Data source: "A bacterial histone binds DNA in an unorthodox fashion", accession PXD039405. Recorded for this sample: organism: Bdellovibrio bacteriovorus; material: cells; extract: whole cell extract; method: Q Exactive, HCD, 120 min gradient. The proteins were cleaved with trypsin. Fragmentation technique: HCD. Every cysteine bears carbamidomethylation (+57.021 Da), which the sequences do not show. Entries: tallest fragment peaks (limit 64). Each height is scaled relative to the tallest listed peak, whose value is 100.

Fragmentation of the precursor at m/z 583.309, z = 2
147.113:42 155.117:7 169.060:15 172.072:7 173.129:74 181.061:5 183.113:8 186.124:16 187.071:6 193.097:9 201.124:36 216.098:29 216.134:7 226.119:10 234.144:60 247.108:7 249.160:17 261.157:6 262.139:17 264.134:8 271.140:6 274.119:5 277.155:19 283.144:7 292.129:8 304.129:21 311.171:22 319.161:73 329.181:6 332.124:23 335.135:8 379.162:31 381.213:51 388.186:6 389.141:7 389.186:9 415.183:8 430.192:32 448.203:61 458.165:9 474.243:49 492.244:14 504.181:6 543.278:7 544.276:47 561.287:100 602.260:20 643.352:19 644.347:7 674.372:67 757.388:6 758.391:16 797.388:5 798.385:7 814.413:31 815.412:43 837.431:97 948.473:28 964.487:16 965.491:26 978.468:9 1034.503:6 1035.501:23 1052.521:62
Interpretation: LSQYILEGDK (confidence 0.99)
Matched intensity: 62%
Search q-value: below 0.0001
Species: Bdellovibrio bacteriovorus
Observed mass: 1164.603 Da
Stretches of unproven order: none
Peak annotations: 147.11 -> y1; 169.06 -> internal EG-H2O; 173.13 -> a2; 183.11 -> b2-H2O; 187.07 -> internal EG; 201.12 -> b2; 216.10 -> internal SQ; 249.16 -> internal YI-CO; 262.14 -> y2; 264.13 -> internal QY-CO; 277.16 -> internal YI; 292.13 -> internal QY; 311.17 -> b3-H2O; 319.16 -> y3; 329.18 -> b3; 379.16 -> internal SQY; 415.18 -> internal LEGD; 430.19 -> y4-H2O; 448.20 -> y4; 492.24 -> b4; 543.28 -> y5-H2O; 561.29 -> y5; 674.37 -> y6; 837.43 -> y7; 948.47 -> y8-NH3; 965.49 -> y8; 1035.50 -> y9-NH3; 1052.52 -> y9